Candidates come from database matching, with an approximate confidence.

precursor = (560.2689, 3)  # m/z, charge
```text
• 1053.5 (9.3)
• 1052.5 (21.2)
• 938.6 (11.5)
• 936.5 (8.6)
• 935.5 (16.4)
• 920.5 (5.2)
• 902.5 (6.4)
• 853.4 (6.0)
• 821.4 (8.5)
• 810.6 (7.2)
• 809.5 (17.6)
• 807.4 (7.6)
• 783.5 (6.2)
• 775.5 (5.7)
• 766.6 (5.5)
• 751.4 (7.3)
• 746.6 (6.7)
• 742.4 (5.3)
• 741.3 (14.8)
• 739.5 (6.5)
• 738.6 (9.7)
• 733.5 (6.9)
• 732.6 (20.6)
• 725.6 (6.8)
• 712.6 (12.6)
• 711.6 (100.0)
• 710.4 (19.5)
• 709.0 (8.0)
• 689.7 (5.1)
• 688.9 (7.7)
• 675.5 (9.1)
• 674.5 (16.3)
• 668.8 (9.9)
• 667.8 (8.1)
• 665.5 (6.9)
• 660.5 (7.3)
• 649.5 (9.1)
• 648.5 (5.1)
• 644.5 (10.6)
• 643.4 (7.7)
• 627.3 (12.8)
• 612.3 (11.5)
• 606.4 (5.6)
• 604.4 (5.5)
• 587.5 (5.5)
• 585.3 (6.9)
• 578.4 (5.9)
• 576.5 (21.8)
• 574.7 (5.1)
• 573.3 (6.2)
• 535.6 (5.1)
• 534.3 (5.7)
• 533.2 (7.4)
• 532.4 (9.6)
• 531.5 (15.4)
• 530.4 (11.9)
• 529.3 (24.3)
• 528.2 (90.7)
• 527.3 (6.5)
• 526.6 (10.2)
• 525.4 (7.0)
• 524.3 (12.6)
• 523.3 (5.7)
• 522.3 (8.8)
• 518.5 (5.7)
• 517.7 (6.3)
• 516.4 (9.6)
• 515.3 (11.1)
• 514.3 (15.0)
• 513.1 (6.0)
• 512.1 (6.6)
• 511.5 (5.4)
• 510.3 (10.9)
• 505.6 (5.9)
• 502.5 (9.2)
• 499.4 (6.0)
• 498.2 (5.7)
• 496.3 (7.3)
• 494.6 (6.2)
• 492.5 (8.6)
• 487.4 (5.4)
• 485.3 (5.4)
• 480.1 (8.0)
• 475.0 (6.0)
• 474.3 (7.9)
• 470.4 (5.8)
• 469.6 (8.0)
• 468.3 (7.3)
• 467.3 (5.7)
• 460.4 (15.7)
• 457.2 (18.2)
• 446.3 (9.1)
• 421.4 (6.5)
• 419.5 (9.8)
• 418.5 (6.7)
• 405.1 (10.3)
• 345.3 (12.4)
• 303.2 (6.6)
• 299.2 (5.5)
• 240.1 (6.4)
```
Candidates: {"VPIVADDVENVADHGE": "secure, 99%"}
PTMs: none
Formula: C71H111N19O28
Matched intensity: 27%
Protein's organism: Trypanosoma cruzi
Neutral mass: 1677.785 Da
Order not fixed by the main ion series: V1-D7, D13-E16
Peak annotations: 457.2 (y4) | 528.2 (y5) | 627.3 (y6) | 741.3 (y7) | 485.3 (y9^2) | 710.4 (b7) | 809.5 (b8) | 938.6 (b9) | 1052.5 (b10) | 576.5 (b11^2) | 920.5 (b9-H2O) | 529.3 (y5 13C) | 742.4 (y7 13C) | 810.6 (b8 13C) | 1053.5 (b10 13C)

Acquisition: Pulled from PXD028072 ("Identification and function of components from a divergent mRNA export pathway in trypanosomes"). Sample source (organism): Trypanosoma cruzi Dm28c. Protease for the digest: trypsin. Instrument for these spectra: LTQ Orbitrap XL ETD. Fragment m/z values are accurate only to about 0.5.